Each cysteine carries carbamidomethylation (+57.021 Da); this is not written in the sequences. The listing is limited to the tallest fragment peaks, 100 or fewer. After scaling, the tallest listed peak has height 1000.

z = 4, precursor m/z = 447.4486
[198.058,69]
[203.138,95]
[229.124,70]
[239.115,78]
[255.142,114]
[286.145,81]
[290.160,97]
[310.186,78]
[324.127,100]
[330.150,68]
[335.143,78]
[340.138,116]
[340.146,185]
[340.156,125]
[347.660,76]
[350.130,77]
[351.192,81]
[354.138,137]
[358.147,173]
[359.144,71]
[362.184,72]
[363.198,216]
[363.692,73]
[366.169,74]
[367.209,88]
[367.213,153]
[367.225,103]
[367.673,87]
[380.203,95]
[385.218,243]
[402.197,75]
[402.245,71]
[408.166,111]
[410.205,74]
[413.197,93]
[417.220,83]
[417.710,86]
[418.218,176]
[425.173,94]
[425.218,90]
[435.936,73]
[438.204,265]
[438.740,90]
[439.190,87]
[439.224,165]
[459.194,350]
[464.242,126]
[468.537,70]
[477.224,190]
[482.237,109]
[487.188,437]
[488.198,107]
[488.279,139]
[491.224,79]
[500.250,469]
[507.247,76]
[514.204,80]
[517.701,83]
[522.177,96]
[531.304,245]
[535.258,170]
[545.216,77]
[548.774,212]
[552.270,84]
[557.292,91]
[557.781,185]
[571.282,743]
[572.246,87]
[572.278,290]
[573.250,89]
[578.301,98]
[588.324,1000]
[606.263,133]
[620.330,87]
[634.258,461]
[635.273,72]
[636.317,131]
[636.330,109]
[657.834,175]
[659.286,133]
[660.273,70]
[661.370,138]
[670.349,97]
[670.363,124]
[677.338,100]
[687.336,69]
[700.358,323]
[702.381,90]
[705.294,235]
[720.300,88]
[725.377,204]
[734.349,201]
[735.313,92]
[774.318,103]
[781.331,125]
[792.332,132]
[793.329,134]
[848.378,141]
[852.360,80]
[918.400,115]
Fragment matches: 571.282 -> y5; 500.250 -> y4; 634.258 -> b5; 487.188 -> int. GYHE; 385.218 -> y3; 734.349 -> y6; 358.147 -> int. GYH; 848.378 -> y7; 354.138 -> int. DHT; 606.263 -> a5; 781.331 -> b6; 918.400 -> y8-NH3; 482.237 -> y4-H2O; 324.127 -> int. ADH; 425.173 -> int. ADHT; 367.209 -> y3-H2O; 367.673 -> y6++; 286.145 -> y5++; 852.360 -> b7; 635.273 -> b11-H2O++
Candidates, best first:
  FGYHEFASNYADHTK (99%)
Modified residues: none; Intensity explained: 28%; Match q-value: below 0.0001; Precursor neutral mass: 1785.765 Da

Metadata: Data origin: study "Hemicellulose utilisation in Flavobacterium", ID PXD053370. Species of origin: Flavobacterium sp. F52. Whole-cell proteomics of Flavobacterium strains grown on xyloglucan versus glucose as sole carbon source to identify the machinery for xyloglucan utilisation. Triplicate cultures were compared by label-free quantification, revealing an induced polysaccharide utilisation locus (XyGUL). The sample: strain: DSM2064 (UW101); material: whole cells; medium: minimal A medium with glucose. Proteolytic enzyme: trypsin. The experiment used Orbitrap Fusion as its mass spectrometer.